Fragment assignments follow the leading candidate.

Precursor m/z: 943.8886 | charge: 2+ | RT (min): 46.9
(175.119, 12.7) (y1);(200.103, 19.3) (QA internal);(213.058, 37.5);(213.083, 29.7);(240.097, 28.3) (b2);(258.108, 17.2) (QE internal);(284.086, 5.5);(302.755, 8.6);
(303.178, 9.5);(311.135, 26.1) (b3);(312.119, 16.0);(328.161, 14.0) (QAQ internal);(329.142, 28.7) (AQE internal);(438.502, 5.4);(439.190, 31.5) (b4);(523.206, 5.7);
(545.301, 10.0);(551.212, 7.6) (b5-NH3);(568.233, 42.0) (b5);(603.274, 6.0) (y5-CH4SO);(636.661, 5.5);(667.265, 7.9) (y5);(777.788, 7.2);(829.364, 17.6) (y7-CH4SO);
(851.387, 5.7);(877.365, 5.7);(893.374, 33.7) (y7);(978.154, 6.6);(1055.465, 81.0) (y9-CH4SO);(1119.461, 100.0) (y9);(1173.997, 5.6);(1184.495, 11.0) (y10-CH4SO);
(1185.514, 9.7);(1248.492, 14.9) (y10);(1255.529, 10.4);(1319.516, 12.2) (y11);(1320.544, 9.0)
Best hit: (-17.03)-QQAQEAEPEPESM(+15.99)EER
Confidence: very high, 99%
Not ruled out: none
Chemical formula: C75H115N21O34S; Calculated mass: 1885.7636 Da; Explained intensity: 73%; Cleavages seen: 9 of 15; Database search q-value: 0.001; Protein: Uncharacterized protein (CHLRE_13g567500v5, A0A2K3CZI3); Residues: 731-746; Observed mass: 1885.763 Da; Order not fixed by the main ion series: Q1-Q2, P8-E9, P10-E11, S12-E15

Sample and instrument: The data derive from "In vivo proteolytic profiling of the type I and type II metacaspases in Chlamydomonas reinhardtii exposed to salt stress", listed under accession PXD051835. The sample derives from Chlamydomonas reinhardtii. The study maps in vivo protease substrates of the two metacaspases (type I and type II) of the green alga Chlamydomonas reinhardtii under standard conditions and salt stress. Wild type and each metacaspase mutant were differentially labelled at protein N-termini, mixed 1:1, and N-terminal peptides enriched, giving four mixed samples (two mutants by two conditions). The sample: material: cells; extract: N-terminal peptides enriched by strong cation exchange; mix: wild type (light label) and metacaspase mutant (heavy label). Proteolysis: trypsin. Acquisition: HCD on Q Exactive HF.